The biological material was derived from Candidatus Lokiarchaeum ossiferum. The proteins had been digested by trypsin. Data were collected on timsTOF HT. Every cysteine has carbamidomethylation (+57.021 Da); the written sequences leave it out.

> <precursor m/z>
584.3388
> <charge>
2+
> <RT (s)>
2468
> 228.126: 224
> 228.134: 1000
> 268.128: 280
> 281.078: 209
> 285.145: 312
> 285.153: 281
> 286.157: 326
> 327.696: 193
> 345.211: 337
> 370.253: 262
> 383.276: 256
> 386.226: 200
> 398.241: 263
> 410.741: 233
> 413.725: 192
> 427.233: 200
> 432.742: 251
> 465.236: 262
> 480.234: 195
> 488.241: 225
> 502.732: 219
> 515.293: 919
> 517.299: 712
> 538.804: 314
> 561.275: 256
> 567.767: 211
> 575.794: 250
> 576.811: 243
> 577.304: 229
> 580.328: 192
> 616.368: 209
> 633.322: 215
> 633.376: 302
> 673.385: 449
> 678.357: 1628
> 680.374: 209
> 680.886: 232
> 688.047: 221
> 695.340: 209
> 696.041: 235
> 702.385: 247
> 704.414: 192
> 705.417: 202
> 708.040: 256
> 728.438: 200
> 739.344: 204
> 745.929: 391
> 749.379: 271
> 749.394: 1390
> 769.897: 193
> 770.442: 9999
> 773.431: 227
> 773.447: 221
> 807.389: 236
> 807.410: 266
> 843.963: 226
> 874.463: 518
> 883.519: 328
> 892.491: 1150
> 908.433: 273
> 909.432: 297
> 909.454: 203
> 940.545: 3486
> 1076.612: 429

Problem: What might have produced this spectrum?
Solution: NIGIPGVTAPTK (confidence 0.99)

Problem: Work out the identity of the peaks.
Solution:
228.13	b2
268.13	b3-NH3
285.15	b3
345.21	y3
398.24	b4
517.30	y5
616.37	y6
633.38	b7-H2O
673.39	y7
770.44	y8
883.52	y9
940.55	y10

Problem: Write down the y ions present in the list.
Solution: y3, y5, y6, y7, y8, y9 and y10.

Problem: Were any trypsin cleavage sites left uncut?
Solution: No.

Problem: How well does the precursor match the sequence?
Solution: The mass error is -2.5 ppm, as the calculated m/z is 584.3402.

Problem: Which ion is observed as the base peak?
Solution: The signal at m/z 770.442 corresponds to y8, namely the last 8 residues (PGVTAPTK), charge 1+.